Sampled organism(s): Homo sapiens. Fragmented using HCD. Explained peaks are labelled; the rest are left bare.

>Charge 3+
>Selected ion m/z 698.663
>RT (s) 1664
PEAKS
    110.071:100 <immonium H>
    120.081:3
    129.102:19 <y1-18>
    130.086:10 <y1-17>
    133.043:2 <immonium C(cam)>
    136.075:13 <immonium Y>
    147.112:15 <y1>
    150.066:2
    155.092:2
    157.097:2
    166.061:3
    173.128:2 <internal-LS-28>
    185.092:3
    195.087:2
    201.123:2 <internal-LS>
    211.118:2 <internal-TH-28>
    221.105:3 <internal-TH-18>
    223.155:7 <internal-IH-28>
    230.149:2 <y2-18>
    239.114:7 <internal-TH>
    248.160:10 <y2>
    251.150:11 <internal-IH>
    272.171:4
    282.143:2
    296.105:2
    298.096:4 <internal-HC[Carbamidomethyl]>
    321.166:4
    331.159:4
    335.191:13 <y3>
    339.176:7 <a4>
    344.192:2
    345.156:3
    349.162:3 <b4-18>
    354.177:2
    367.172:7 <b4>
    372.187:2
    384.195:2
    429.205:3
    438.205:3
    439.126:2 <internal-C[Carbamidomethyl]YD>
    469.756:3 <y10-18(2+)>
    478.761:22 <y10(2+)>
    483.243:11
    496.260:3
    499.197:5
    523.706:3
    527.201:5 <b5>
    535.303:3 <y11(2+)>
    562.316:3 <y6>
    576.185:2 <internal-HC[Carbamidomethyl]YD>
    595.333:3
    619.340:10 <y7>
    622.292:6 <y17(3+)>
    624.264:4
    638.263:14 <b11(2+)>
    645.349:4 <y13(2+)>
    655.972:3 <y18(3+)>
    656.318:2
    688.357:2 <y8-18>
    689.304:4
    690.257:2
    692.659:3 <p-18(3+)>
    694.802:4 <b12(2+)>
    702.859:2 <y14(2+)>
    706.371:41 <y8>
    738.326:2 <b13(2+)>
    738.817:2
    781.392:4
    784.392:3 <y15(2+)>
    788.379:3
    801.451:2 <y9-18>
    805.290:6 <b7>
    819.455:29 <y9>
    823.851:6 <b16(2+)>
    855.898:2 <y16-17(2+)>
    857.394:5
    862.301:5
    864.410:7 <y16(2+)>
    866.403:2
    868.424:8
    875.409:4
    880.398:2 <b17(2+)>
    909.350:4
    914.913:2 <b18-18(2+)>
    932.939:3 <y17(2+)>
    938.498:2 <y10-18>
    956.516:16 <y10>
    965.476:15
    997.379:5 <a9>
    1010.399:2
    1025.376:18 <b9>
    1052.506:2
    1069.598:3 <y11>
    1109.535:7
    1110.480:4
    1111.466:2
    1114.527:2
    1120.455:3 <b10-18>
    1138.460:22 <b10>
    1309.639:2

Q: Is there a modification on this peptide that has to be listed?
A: Yes. Mods: carbamidomethylation on C5.

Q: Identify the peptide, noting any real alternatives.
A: GATHC[Carbamidomethyl]YDGYIHLSGGGLSTK (firm)